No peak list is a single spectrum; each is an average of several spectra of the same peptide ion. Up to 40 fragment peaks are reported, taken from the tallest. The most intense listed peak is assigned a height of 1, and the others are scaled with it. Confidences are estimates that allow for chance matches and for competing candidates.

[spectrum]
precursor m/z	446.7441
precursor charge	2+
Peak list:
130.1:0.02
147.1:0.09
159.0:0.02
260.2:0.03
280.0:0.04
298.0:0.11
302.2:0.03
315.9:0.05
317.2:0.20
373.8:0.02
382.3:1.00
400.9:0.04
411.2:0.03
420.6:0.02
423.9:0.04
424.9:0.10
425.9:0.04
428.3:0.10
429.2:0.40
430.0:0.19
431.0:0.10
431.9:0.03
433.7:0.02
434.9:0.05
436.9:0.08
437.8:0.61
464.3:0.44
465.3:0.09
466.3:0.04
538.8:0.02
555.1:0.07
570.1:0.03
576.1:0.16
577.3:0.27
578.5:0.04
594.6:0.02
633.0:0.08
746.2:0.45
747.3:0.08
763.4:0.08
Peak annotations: y1-NH3 (130.1), y1 (147.1), y2 (260.2), y3 (317.2), b4-H2O (411.2), b4 (429.2), p-H2O++ (437.8), y4 (464.3), y4 iso1 (465.3), b5 (576.1), b7 (746.2), b7 iso1 (747.3)
Top candidate: ILDSM[Oxidation]GIK
How sure: high
Not ruled out: nothing close
Modifications: oxidation on M5
Calculated monoisotopic mass: 891.4736 Da
Order not shown by the fragments: I1-S4

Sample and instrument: Organism: Rattus norvegicus. Ions fragmented via CID. Expect fragment mass errors of up to 0.5 m/z.